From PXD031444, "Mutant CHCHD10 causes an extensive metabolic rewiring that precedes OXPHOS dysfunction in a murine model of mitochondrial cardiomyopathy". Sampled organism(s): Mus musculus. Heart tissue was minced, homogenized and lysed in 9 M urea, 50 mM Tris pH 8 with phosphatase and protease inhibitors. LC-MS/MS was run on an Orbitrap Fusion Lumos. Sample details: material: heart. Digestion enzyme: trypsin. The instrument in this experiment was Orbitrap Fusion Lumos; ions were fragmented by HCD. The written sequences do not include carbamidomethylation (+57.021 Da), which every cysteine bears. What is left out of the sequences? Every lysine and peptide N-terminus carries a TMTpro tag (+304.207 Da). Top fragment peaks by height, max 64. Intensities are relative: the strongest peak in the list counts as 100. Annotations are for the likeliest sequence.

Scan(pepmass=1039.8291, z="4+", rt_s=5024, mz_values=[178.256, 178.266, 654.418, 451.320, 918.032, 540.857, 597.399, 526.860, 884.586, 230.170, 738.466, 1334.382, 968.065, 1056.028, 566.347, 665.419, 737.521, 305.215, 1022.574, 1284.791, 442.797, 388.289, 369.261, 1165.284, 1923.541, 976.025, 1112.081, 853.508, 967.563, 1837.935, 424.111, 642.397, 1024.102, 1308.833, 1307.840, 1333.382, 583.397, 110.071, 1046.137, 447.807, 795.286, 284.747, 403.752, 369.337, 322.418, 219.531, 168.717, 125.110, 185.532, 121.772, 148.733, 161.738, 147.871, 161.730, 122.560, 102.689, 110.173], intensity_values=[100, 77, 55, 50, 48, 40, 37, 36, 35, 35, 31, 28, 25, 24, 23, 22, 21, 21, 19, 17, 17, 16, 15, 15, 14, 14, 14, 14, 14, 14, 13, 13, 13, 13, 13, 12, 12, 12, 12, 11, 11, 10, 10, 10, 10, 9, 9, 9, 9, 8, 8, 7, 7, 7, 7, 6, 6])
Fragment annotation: 110.071 Imm-H, 305.215 intact tag, 369.261 b1++, 442.797 b2++, 451.320 y1, 540.857 b4++, 566.347 y2, 597.399 b5++, 642.397 y6++, 654.418 b6++, 665.419 y3, 737.521 b1, 738.466 b8++, 853.508 b10++, 884.586 b2, 918.032 b11++, 967.563 b12++, 968.065 b12++ iso1, 1024.102 b13++, 1112.081 y14++, 1307.840 b6, 1308.833 b6 iso1
Call: KFPVLNPATEEVICHVEEGDKADVDK
Assignment confidence: 99%
Not ruled out: n/a
Molecular formula: C160[13C]28H303N37[15N]8O56S
Calculated monoisotopic mass: 4155.2668 Da
Mass error: +4.9 ppm
Neutral mass: 4155.287 Da